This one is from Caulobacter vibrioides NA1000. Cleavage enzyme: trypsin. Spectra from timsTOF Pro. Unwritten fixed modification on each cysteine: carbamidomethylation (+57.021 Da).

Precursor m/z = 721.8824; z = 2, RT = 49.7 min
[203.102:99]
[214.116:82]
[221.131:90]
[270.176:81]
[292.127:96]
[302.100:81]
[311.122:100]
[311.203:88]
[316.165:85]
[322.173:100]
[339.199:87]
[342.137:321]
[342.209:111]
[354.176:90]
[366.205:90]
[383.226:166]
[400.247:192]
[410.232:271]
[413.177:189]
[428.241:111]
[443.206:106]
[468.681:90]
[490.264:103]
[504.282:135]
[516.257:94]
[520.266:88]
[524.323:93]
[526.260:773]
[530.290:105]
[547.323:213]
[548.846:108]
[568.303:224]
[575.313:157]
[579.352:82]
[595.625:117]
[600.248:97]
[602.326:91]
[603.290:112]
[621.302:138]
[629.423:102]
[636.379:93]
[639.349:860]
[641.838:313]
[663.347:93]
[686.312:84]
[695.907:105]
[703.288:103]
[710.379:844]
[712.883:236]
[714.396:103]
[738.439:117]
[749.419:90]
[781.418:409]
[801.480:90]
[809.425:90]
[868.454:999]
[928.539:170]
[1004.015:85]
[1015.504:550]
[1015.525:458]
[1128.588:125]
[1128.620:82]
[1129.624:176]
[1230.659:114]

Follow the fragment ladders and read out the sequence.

The neutral mass of the precursor (m/z 721.8824, 2+) is 1441.750 Da.

y-ion series, C-terminus onward, starting at 19.018 (water plus a proton):
y ion 342.137: +323.119 = possibly H + W (order not shown)
y ion 413.177: +71.040 = A
y ion 526.260: +113.083 = L/I
y ion 639.349: +113.089 = L/I
y ion 710.379: +71.030 = A
y ion 781.418: +71.039 = A
y ion 868.454: +87.036 = S
y ion 1015.525: +147.071 = F
y ion 1128.620: +113.095 = L/I
Final y -> MH+: 314.14 = possibly Q + W (order not shown)

From the N-terminus, the b series, with one proton (1.007) as its origin:
b ion 214.116: +213.109 = possibly G + R, or N + V (order not shown)
b ion 575.313: +361.197 = a gap that this step does not resolve

Across the two ladders, b 214.116 to the complement of y 1128.620: 101.03 = T

Combined: <213.109>TLFSAALLA<323.119>. These steps give only the mass of each gap. L is written for L/I.

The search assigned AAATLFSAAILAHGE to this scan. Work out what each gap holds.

213.109: AAA, 213.111 by calculation
323.119: HGE, 323.123 by calculation
Its calculated mass is 1441.757 Da, and the precursor gives 1441.750.

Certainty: 99%
Assigned peaks: {"214.116": "b3", "342.137": "y3", "410.232": "b5-H2O", "413.177": "y4", "526.260": "y5", "547.323": "a6", "575.313": "b6", "639.349": "y6", "641.838": "y13-H2O++", "710.379": "y7", "712.883": "precursor-H2O++", "781.418": "y8", "868.454": "y9", "1015.525": "y10", "1128.620": "y11"}